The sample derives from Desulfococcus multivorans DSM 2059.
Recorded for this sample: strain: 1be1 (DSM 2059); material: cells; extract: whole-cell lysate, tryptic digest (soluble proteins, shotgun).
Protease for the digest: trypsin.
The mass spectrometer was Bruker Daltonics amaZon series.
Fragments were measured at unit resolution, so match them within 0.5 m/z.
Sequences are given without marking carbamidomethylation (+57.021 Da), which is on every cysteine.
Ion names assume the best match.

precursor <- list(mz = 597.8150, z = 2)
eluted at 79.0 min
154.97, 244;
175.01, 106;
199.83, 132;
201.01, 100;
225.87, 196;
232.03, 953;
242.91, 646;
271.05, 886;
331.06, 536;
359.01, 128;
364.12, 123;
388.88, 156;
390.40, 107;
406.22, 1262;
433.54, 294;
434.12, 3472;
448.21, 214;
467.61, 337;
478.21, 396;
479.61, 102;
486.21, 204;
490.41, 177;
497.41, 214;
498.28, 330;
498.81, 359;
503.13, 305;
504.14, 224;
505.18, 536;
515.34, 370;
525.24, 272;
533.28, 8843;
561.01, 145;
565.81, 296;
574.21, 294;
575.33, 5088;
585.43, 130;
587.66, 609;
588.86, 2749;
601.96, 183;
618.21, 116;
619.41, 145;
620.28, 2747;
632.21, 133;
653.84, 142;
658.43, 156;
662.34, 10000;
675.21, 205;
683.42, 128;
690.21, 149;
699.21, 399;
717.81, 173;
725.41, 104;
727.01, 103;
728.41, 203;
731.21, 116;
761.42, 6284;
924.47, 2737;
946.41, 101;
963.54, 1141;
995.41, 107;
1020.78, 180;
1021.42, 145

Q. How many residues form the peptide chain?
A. 12 residues in total.

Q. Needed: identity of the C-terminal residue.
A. R, arginine.

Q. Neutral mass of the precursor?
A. The calculation (m/z − 1.00728) × 2 returns 1193.615 Da.

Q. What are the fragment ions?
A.
* 232.03 = y2 +GR
* 331.06 = y3 +V
* 478.21 = y4 +F
* 575.33 = y5 +P
* 662.34 = y6 +S
* 761.42 = y7 +V
* 924.47 = y8 +Y
* 498.28 = y9^2 +A
* 271.05 = b4
* 434.12 = b5 +Y
* 533.28 = b6 +V
* 620.28 = b7 +S
* 963.54 = b10 +PFV
* 515.34 = b6-18
* 699.21 = b8-18
* 406.22 = a5
* 505.18 = a6
* 588.86 = precursor-18^2

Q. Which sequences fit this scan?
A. AGAAYVSPFVGR
Probability: 99%
Other possibilities: none in contention

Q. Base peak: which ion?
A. At m/z 662.34: y6, corresponding to the last 6 residues (SPFVGR), charge 1+.

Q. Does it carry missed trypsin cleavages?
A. The peptide contains none.

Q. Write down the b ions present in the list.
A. b4, b5, b6, b7 and b10.

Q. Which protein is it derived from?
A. Probable transaldolase (tal, S7U6Z8), residues 121 to 132.